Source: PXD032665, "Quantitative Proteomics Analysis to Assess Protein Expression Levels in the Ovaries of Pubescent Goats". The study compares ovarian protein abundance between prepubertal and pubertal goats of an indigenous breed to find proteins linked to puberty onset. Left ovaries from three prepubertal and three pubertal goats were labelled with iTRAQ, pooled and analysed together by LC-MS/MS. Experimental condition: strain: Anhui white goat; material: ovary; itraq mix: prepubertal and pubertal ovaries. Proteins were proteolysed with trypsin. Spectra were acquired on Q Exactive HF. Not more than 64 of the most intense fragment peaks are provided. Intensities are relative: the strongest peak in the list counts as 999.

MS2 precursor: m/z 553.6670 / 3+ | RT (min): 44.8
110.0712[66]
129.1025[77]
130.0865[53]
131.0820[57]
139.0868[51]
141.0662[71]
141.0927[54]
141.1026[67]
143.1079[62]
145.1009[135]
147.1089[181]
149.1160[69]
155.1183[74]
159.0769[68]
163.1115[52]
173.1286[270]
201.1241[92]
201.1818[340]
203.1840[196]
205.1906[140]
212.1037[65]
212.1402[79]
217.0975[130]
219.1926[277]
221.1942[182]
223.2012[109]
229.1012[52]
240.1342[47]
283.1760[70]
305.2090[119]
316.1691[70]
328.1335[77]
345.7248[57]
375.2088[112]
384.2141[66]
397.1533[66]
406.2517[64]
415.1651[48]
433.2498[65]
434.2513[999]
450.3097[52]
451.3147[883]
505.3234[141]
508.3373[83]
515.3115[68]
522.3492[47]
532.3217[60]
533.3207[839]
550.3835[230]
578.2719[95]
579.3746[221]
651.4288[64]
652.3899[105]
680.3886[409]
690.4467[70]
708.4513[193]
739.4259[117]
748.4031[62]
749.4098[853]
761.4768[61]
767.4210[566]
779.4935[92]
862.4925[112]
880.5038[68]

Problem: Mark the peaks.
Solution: 451.3147 = y1 +K[+304.2054], 550.3835 = y2 +V, 651.4288 = y3 +T, 708.4513 = y4 +G, 779.4935 = y5 +A, 434.2513 = b1 +[+304.2054]-E, 533.3207 = b2 +V, 680.3886 = b3 +F, 767.4210 = b4 +S, 880.5038 = b5 +I, 690.4467 = y4-18, 345.7248 = y4-18^2, 761.4768 = y5-18, 515.3115 = b2-18, 749.4098 = b4-18, 862.4925 = b5-18, 505.3234 = a2, 652.3899 = a3, 739.4259 = a4, 131.0820 = internal GT-28, 141.0662 = internal GT-18, 159.0769 = internal GT, 173.1286 = internal SI-28, 201.1241 = internal SI, 305.2090 = tag ion

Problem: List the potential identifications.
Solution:
1) [+304.2054]-EVFSIAGTVK[+304.2054] (0.99)

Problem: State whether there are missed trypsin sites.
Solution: There are none.

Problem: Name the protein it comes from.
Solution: Myelin expression factor 2 (A0A8C2NTV8), residues 251 to 260; it is shared, with other genes numbering 3.